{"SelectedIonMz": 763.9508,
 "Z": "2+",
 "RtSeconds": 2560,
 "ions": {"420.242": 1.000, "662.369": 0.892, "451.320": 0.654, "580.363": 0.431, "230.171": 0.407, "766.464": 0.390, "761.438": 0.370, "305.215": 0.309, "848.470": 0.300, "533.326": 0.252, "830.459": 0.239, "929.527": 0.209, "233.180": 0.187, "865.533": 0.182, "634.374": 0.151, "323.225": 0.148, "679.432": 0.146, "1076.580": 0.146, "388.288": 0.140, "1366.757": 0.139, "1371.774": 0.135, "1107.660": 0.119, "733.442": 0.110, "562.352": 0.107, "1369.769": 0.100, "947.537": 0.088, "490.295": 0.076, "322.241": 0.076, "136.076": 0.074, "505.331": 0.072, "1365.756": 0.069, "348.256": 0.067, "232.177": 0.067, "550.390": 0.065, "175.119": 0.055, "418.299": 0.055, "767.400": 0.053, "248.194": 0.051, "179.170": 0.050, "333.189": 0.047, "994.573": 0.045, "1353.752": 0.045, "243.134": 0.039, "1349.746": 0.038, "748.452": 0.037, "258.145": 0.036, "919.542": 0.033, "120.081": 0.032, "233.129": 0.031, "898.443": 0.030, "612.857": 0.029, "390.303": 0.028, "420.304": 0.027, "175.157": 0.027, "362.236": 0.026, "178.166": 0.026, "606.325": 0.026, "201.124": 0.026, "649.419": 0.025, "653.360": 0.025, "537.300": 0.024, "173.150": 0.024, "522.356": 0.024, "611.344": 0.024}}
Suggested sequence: [TMTpro]-DLEVSVEK[TMTpro] 0.99
Theoretical neutral mass: 1525.8849 Da; Explained intensity: 71%; Cleavages seen: 7 of 7; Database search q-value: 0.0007; Residues the ladder does not order: none
Peak assignments:
451.320: y1 +K[TMTpro]
580.363: y2 +E
679.432: y3 +V
766.464: y4 +S
865.533: y5 +V
994.573: y6 +E
1107.660: y7 +L
420.242: b1 +[TMTpro]-D
533.326: b2 +L
662.369: b3 +E
761.438: b4 +V
848.470: b5 +S
947.537: b6 +V
1076.580: b7 +E
562.352: y2-H2O
748.452: y4-H2O
830.459: b5-H2O
929.527: b6-H2O
505.331: a2
634.374: a3
733.442: a4
919.542: a6
243.134: int(LE)
305.215: cleaved tag

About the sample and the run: Sample organism: Rattus norvegicus. The sample: material: whole brain. Digested with trypsin. Mass spectrometer: Orbitrap Fusion. Fragmentation method: HCD.